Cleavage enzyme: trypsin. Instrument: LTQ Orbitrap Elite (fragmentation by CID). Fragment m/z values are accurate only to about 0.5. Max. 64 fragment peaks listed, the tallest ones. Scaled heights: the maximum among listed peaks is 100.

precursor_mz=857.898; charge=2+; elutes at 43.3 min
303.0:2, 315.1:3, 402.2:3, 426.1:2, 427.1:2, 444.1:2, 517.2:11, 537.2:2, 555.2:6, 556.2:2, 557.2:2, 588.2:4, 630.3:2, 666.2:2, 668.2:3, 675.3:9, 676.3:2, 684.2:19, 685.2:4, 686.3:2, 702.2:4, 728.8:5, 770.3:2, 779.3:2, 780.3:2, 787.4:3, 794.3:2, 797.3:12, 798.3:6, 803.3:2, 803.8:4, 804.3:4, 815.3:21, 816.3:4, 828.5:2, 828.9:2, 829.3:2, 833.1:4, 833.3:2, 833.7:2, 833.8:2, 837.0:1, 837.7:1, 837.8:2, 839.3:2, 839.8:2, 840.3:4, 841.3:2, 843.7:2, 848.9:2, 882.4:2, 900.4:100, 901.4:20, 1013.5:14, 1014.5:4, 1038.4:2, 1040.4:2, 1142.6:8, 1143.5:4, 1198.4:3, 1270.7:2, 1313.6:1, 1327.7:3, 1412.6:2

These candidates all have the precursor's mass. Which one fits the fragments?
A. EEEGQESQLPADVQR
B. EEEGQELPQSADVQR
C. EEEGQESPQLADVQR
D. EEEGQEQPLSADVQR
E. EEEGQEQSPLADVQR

B
Matched b and y ions by option: 15 for A, 18 for B, 15 for C, 15 for D and 15 for E.

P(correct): 0.99
Labelled peaks:
m/z 402.2: y3
m/z 517.2: y4
m/z 555.2: b5-H2O
m/z 588.2: y5
m/z 675.3: y6
m/z 676.3: y6 iso1
m/z 684.2: b6-H2O
m/z 702.2: b6
m/z 728.8: y13(2+)
m/z 787.4: a7
m/z 797.3: b7-H2O
m/z 815.3: b7
m/z 816.3: b7 iso1
m/z 882.4: y8-H2O
m/z 900.4: y8
m/z 901.4: y8 iso1
m/z 1013.5: y9
m/z 1014.5: y9 iso1
m/z 1040.4: b9
m/z 1142.6: y10
m/z 1143.5: y10 iso1
m/z 1198.4: b11
m/z 1327.7: y12
m/z 1412.6: b13